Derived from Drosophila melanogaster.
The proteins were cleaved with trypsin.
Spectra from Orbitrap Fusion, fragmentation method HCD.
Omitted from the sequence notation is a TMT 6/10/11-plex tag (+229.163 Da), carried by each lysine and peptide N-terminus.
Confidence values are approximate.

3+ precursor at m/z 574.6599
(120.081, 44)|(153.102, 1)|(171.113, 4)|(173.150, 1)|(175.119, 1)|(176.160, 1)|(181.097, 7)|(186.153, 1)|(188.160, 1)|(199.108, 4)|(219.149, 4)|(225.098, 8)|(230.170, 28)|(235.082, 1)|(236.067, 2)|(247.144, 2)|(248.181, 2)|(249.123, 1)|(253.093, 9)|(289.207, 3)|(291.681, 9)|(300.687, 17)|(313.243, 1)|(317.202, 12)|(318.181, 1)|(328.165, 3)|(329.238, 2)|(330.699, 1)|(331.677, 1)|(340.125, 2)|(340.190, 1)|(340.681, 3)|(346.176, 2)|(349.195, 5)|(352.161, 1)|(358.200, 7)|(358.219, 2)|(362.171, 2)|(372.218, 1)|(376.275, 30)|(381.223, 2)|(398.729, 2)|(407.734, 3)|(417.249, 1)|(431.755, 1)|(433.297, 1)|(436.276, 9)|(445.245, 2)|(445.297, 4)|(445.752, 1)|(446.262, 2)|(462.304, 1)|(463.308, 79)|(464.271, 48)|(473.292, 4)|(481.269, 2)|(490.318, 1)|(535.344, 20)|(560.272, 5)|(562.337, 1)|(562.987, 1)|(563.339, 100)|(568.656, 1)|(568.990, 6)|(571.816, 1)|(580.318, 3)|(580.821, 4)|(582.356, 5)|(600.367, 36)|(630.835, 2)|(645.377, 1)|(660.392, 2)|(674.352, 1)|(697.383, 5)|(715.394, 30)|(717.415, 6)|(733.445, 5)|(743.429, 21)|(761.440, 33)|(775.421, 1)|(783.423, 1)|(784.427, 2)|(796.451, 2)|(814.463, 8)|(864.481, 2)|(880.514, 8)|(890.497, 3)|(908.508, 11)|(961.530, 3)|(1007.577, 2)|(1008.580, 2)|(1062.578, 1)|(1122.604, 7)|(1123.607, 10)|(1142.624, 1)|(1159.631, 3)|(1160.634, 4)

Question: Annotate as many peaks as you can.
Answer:
376.275 → y1+
463.308 → y2+
600.367 → y3+
300.687 → y3++
715.394 → y4+
358.200 → y4++
814.463 → y5+
407.734 → y5++
961.530 → y6+
481.269 → y6++
1062.578 → y7+
1159.631 → y8+
580.318 → y8++
317.202 → b1+
464.271 → b2+
563.339 → b3+
660.392 → b4+
761.440 → b5+
908.508 → b6+
1007.577 → b7+
1122.604 → b8+
445.297 → y2-H2O+
582.356 → y3-H2O+
291.681 → y3-H2O++
697.383 → y4-H2O+
349.195 → y4-H2O++
796.451 → y5-H2O+
398.729 → y5-H2O++
446.262 → b2-H2O+
743.429 → b5-H2O+
890.497 → b6-H2O+
289.207 → a1+
436.276 → a2+
535.344 → a3+
733.445 → a5+
880.514 → a6+
568.656 → precursor-H2O+++
171.113 → internal PT-CO
181.097 → internal PT-H2O
199.108 → internal PT
219.149 → internal FV-CO
225.098 → internal HS
247.144 → internal FV
249.123 → internal TF
253.093 → internal DH
328.165 → internal PTF-H2O
340.125 → internal DHS
346.176 → internal PTF
352.161 → internal VDH
362.171 → internal FVD
445.245 → internal FVPT
560.272 → internal PTFVD
120.081 → F immonium
230.170 → whole tag
1008.580 → b7+ isotope
1123.607 → b8+ isotope
1160.634 → y8+ isotope

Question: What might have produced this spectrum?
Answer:
1. SFVPTFVDHSK (confidence 99%)

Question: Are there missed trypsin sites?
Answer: None.

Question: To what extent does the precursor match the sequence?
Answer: The calculated m/z is 574.6591, so the error is +1.4 ppm.